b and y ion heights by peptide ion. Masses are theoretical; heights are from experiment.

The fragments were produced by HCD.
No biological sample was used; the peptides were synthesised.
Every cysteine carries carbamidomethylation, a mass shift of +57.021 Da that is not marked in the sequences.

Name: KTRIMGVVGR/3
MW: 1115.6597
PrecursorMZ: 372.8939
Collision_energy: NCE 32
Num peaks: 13
175.119 15 y1
232.140 13 y2
331.209 26 y3
386.251 2 b3
430.277 5 y4
444.266 10 y8++
487.299 24 y5
494.790 100 y9++
618.339 11 y6
630.376 4 b5
687.397 3 b6
731.423 10 y7
786.465 2 b7

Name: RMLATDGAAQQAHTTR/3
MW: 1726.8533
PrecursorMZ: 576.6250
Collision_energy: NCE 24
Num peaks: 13
377.214 33 y3
408.705 67 b8++
456.736 67 y8++
514.273 100 y4
520.765 67 y10++
572.282 67 b11++
585.310 100 y5
688.345 33 b6
713.369 100 y6
745.366 33 b7
816.403 100 b8
841.427 33 y7
887.440 67 b9

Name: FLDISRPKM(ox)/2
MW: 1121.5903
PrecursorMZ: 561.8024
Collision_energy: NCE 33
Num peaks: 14
166.053 5 y1
261.160 19 b2
374.213 6 y6++
376.187 23 b3
391.201 9 y3
431.726 6 y7++
488.268 10 y8++
489.271 4 b4
547.302 4 y4
634.334 34 y5
747.418 22 y6
862.445 100 y7
957.552 8 b8
975.529 12 y8

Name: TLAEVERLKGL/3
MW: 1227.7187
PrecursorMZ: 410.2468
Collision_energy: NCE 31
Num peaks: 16
132.102 13 y1
189.123 25 y2
215.139 28 b2
293.705 2 y5++
317.218 10 y3
358.227 1 y6++
407.761 26 y7++
430.302 3 y4
472.282 24 y8++
507.801 100 y9++
564.343 8 y10++
586.404 15 y5
715.446 53 y6
814.515 90 y7
943.557 25 y8
1014.594 9 y9

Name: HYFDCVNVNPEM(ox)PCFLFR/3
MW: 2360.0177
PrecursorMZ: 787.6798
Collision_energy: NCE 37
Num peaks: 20
175.119 22 y1
301.130 43 b2
322.187 10 y2
362.131 4 b5++
420.215 4 y6++
435.271 8 y3
448.198 4 b3
563.225 27 b4
582.340 13 y4
606.781 3 y9++
723.255 46 b5
742.370 10 y5
822.324 26 b6
839.423 100 y6
936.367 33 b7
986.459 13 y7
1035.435 14 b8
1115.501 4 y8
1212.554 10 y9
1326.597 3 y10

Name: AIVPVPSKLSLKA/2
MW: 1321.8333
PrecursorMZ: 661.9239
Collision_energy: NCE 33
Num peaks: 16
185.128 100 b2
218.150 6 y2
284.197 17 b3
381.250 5 b4
418.266 4 y4
422.269 39 y8++
471.803 4 y9++
520.329 28 y10++
531.350 4 y5
569.863 18 y11++
659.445 2 y6
746.477 2 y7
843.530 87 y8
942.598 7 y9
1039.651 73 y10
1138.719 5 y11